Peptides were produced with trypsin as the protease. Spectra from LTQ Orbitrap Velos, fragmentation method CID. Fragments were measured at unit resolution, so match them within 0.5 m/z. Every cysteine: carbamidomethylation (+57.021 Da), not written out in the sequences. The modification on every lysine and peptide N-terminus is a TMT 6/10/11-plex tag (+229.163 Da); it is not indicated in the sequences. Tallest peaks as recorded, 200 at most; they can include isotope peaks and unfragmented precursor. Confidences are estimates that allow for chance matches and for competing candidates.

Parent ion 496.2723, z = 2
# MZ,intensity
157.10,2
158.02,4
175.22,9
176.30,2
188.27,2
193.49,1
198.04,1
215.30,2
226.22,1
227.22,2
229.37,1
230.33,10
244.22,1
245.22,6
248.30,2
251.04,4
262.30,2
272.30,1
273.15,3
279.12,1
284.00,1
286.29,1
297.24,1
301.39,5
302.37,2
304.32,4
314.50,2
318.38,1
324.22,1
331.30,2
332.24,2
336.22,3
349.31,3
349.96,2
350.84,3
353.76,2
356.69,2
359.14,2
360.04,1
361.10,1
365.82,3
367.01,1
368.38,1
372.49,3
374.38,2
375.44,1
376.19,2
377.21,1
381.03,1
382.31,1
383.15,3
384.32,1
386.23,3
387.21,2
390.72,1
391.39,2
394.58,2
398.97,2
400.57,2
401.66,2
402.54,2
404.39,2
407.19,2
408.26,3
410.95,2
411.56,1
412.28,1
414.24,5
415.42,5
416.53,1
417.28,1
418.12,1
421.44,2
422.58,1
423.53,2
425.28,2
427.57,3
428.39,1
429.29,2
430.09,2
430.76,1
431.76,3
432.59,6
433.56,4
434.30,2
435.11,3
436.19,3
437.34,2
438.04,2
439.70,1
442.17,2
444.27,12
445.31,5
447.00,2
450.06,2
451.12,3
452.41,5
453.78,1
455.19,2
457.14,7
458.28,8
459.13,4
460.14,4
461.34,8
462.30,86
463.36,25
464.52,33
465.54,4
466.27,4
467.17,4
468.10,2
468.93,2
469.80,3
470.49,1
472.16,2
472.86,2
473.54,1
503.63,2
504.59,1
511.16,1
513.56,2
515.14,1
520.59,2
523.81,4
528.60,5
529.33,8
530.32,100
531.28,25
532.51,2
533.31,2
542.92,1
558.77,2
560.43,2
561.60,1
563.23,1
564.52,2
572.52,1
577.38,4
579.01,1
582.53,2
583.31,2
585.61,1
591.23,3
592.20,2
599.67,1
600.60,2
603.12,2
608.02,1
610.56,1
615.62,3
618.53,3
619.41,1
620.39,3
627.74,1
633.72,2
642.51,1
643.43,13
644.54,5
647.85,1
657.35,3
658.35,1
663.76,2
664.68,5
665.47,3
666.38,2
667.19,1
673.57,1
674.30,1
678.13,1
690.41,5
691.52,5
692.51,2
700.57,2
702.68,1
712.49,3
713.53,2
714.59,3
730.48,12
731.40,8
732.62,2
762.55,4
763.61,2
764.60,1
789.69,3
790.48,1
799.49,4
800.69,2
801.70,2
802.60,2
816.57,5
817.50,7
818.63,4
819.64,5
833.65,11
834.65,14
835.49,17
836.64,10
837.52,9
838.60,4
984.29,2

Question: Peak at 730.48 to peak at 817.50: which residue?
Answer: The gap is 87.02, which matches serine (S), residue mass 87.03.

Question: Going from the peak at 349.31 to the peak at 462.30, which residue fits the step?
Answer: Spacing 112.99 -> leucine or isoleucine (L/I), residue mass 113.08.

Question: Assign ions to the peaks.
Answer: 175.22 y1, 349.31 y3, 462.30 y4, 577.38 y5, 530.32 b3, 643.43 b4, 730.48 b5, 817.50 b6, 245.22 y2-NH3, 444.27 y4-H2O, 712.49 b5-H2O, 799.49 b6-H2O, 463.36 y4 isotope, 531.28 b3 isotope, 644.54 b4 isotope, 713.53 b5-H2O isotope, 800.69 b6-H2O isotope, 818.63 b6 isotope

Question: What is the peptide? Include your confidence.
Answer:
#1 ANDLSSR (confidence 0.99)

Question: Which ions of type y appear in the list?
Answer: y1, y3, y4 and y5.

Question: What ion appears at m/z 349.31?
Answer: That's y3 at m/z 349.31, in other words the last 3 residues (SSR), charge 1+.

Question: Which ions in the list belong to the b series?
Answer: b3, b4, b5 and b6.